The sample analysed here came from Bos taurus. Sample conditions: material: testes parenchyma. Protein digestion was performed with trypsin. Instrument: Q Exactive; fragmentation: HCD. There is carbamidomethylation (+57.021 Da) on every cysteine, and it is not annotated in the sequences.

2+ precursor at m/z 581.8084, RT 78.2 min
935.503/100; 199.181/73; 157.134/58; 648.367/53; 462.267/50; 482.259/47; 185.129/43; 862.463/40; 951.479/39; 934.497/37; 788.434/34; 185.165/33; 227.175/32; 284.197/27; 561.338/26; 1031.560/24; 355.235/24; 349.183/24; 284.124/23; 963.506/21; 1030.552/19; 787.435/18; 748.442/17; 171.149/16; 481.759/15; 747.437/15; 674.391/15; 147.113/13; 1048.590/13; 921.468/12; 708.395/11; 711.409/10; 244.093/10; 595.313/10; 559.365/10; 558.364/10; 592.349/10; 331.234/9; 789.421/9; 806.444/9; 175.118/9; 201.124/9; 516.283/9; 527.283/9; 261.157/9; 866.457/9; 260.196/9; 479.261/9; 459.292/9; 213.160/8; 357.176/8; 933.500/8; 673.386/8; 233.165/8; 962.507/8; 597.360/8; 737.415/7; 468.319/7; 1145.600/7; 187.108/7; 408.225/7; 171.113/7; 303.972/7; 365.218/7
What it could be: {"GALDDVIAFGGK": "90%"}
Theoretical neutral mass: 1161.6030 Da; Share of listed intensity explained: 11%; Bond coverage: 7 of 11; Protein: Inactive tyrosine-protein kinase PEAK1 (PEAK1, E1B8H0); Order not fixed by the main ion series: G1-L3, D5-V6
Peaks accounted for:
788.434,y8-H2O
674.391,y7-NH3
147.113,y1
921.468,y9
592.349,y6
789.421,y8-NH3
806.444,y8
261.157,y3
479.261,y5
357.176,b4
187.108,y2-NH3
408.225,y4
Likely co-fragmented peptide: AIVAIENPADVSVISSR [z=3] - y1 175.118, b2 185.129, b3 284.197, y3 349.183, b4 355.235, y4 462.267, b5 468.319, y5 561.338, b6 597.360, y6 648.367, b7 711.409, y7 747.437, y8 862.463, y9 933.500, y10 1030.552